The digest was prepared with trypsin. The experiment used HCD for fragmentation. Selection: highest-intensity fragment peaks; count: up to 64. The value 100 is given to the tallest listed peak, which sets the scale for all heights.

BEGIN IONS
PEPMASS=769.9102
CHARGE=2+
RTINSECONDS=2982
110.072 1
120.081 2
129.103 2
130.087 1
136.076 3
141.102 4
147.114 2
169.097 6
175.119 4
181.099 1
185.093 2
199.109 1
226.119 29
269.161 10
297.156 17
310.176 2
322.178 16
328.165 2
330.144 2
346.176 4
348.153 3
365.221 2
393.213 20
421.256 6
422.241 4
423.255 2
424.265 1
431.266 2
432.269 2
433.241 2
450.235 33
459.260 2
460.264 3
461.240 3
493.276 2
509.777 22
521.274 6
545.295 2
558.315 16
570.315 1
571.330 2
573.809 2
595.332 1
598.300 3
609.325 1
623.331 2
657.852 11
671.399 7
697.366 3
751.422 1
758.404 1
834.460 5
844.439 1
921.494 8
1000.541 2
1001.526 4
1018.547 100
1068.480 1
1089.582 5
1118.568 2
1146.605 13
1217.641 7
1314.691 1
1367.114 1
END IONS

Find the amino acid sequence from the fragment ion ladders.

The 2+ precursor at m/z 769.9102 corresponds to a neutral mass of 1537.806 Da.

Reading from the C-terminal end, the y series starts at water plus a proton (19.018):
y1 175.119: +156.101 = R
y3 421.256: +246.137 = a gap that could be F + V
y4 558.315: +137.059 = H
y5 671.399: +113.084 = L/I
y6 834.460: +163.061 = Y
y7 921.494: +87.034 = S
y8 1018.547: +97.053 = P
y9 1089.582: +71.035 = A
y10 1146.605: +57.023 = G
y12 1314.691: +168.086 = a gap that could be A + P
From the end of the y ladder to the whole peptide (MH+): 224.12 = a gap that this step does not resolve

b series | from N-terminus | start H+ (1.007):
b? 322.178: +321.171 = a gap that this step does not resolve
b? 393.213: +71.035 = A
b? 450.235: +57.022 = G
b? 521.274: +71.039 = A
b? 1118.568: +597.294 = a gap that this step does not resolve
b? 1217.641: +99.073 = V
Remainder from the last b ion to MH+ minus water: 303.16 = a gap that could be F + R

b 322.178 plus y 1314.691 differs from the neutral mass plus two protons by 97.05 = P
b 1217.641 plus y 175.119 differs from the neutral mass plus two protons by 147.06 = F

From these steps alone: (224.12 Da)PAGAPSYLHVFR. Any L could be I.

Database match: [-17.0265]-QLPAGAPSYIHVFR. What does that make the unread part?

224.12: [-17.0265]-QL, 224.116 by calculation
The peptide's calculated mass is 1537.804 Da.

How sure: very strong
Peak labels: 110.072: H immonium | 120.081: F immonium | 136.076: Y immonium | 141.102: internal PA-CO | 169.097: internal PA | 175.119: y1 | 185.093: internal PS | 226.119: internal PAG | 297.156: internal PAGA | 322.178: b3 | 330.144: internal PSY-H2O | 348.153: internal PSY | 365.221: a4 | 393.213: b4 | 421.256: y3 | 422.241: a5 | 450.235: b5 | 461.240: internal PSYI | 493.276: a6 | 509.777: y8^2 | 521.274: b6 | 545.295: y9^2 | 558.315: y4 | 573.809: y10^2 | 598.300: internal PSYIH | 609.325: b12^2 | 657.852: y12^2 | 671.399: y5 | 697.366: internal PSYIHV | 834.460: y6 | 921.494: y7 | 1000.541: y8-H2O | 1001.526: y8-NH3 | 1018.547: y8 | 1089.582: y9 | 1118.568: b11 | 1146.605: y10 | 1217.641: b12 | 1314.691: y12